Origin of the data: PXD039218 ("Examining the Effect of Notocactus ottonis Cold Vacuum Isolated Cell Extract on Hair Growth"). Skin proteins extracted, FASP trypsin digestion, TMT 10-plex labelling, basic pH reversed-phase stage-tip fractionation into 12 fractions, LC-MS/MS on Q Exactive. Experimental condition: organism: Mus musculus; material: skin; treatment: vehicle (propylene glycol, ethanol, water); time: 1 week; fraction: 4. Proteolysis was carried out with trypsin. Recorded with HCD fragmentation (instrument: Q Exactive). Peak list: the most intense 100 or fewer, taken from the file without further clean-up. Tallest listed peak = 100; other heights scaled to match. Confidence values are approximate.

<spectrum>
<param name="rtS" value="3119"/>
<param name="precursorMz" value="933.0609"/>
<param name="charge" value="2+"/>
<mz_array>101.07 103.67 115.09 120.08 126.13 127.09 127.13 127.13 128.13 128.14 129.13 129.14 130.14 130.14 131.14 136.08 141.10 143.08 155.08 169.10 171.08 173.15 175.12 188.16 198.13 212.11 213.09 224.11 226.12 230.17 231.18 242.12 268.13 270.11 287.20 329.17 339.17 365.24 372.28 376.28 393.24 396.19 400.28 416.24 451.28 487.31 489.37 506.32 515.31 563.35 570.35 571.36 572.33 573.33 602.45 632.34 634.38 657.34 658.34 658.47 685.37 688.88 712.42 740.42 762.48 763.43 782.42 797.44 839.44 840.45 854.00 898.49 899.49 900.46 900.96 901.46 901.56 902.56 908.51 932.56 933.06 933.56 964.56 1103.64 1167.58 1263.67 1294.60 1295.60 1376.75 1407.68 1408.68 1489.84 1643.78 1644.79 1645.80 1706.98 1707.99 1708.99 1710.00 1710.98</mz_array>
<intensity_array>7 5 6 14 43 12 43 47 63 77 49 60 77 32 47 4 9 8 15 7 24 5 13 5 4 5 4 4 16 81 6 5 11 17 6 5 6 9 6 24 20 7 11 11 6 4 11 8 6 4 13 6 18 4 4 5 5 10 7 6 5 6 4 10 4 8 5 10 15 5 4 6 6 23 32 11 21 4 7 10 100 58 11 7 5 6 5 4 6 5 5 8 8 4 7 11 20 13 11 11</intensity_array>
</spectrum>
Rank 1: [TMT6plex]-AK[TMT6plex]QDMAC[Carbamidomethyl]LLK[TMT6plex]
Confidence in the match: 99%
Modified residues: a TMT 6/10/11-plex tag on the N-terminus, a TMT 6/10/11-plex tag on K2, carbamidomethylation on C7 and a TMT 6/10/11-plex tag on K10
Formula: C73[13C]12H148N17[15N]3O21S2
Monoisotopic mass: 1864.0883 Da
Error: +10.2 ppm
Explained intensity: 59%
Bond coverage: 6 of 9
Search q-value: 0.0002
Measured neutral mass: 1864.107 Da
Order taken from the database: A1-K2, Q3-D4, M5-A6
Interpreted peaks:
- y1, 376.28
- y2, 489.37
- y3, 602.45
- y4, 762.48
- y6, 964.56
- b2, 658.47
- b4, 901.56
- b6, 1103.64
- b7, 1263.67
- b7^2+, 632.34
- b8, 1376.75
- b8^2+, 688.88
- b9, 1489.84
- p^2+, 933.06
- immonium Q, 101.07
- intact tag, 230.17
- reporter, 126.13
- reporter, 127.13
- reporter, 127.13
- reporter, 128.13
- reporter, 128.14
- reporter, 129.13
- reporter, 129.14
- reporter, 130.14
- reporter, 130.14
- reporter, 131.14
- intact tag isotope, 231.18
- b4 isotope, 902.56
- p^2+ isotope, 933.56